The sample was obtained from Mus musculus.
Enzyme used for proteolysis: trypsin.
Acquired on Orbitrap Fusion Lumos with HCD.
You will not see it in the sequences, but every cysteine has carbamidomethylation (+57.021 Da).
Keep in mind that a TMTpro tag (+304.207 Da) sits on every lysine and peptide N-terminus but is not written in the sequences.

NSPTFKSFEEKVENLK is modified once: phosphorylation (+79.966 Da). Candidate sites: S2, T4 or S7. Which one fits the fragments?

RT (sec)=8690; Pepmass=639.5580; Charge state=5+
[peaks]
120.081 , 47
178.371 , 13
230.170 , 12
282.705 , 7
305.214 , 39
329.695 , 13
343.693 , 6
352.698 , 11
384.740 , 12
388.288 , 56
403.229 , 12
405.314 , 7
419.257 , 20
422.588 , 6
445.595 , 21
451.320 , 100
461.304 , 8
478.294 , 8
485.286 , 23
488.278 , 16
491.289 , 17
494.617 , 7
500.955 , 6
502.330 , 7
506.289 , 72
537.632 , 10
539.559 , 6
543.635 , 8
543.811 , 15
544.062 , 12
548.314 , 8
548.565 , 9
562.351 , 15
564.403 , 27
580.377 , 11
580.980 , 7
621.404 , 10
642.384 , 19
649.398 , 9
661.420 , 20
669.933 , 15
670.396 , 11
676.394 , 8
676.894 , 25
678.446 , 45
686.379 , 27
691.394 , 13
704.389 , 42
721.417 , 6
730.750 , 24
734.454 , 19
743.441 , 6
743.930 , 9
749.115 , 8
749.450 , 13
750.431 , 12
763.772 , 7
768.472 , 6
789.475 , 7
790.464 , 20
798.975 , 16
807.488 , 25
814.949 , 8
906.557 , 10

Modification site S7, peptide NSPTFKS[Phospho]FEEKVENLK. The modification must be on S7, not on T4, to fit b6++ at 642.384 and b4 at 704.389. Placement on S7 fits b2 at 506.289, b6++ at 642.384 and b4 at 704.389; placement on S2 does not.

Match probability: 98%
Explained peaks: y1 = 451.320 | b2 = 506.289 | imm(F) = 120.081 | y3 = 678.446 | b4 = 704.389 | cleaved tag = 305.214 | y2 = 564.403 | b4-H2O = 686.379 | y4 = 807.488 | b7-H3PO4++ = 676.894 | y4-NH3 = 790.464 | y3-NH3 = 661.420 | b1 = 419.257 | b6++ = 642.384 | y7++ = 734.454 | b2-H2O = 488.278 | y8++ = 798.975 | y6++ = 669.933 | int EK = 562.351 | int EEK = 691.394 | b8-H3PO4++ = 750.431 | int FK = 580.377 | y5 = 906.557 | a2 = 478.294 | b9-H3PO4++ = 814.949 | a4 = 676.394 | y4-H2O = 789.475 | y2++ = 282.705